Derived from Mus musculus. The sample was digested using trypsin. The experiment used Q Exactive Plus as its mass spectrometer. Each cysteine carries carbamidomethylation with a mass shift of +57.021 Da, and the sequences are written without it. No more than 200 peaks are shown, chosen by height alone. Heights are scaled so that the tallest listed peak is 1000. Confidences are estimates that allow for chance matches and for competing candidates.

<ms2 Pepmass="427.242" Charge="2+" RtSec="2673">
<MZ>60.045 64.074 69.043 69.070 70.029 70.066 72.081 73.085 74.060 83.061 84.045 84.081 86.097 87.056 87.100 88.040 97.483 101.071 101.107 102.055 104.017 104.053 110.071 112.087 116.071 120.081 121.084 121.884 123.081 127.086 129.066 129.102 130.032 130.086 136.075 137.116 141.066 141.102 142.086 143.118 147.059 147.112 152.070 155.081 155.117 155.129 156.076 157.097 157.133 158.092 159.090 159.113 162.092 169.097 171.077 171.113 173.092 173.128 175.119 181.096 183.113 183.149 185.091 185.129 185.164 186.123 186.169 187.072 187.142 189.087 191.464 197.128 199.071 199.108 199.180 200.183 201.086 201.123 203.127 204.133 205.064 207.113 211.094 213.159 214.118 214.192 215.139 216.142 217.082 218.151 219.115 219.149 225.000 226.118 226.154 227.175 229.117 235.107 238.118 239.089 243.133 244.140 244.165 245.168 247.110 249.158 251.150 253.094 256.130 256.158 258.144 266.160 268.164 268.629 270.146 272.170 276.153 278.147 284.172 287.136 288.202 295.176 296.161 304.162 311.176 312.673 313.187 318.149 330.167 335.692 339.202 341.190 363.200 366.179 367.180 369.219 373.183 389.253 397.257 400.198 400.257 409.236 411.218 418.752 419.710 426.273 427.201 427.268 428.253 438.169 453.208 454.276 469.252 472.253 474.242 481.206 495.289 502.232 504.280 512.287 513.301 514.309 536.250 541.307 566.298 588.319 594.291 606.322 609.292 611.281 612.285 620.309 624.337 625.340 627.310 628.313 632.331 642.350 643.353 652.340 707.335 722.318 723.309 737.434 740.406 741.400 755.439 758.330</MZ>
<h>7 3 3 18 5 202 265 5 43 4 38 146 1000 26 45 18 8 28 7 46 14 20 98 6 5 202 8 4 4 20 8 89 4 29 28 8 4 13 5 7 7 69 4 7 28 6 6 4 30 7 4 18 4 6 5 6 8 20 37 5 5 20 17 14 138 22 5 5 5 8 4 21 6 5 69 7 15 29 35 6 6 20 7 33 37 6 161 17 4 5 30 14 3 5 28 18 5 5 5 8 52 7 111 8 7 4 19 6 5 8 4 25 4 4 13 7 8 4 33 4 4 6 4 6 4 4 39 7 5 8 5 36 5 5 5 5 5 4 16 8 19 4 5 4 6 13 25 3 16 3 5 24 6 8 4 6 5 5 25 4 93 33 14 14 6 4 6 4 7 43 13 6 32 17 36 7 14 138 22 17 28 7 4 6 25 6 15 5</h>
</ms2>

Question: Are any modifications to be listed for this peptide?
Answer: No modifications to list.

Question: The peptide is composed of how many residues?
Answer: Residue count: 7.

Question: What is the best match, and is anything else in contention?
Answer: ILDDLHK, probable, 95%

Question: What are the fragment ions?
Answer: 86.10 is immonium L/I | 84.08 is immonium K-17 | 110.07 is immonium H | 129.10 is y1-18 | 199.18 is a2 | 147.11 is y1 | 87.10 is immonium L/I+i | 627.31 is y5 | 284.17 is y2 | 130.09 is y1-17 | 266.16 is y2-18 | 88.04 is immonium D | 227.18 is b2 | 397.26 is y3 | 101.11 is immonium K | 200.18 is a2+i | 628.31 is y5+i | 609.29 is y5-18 | 481.21 is int(DDLH) | 366.18 is int(DLH) | 512.29 is y4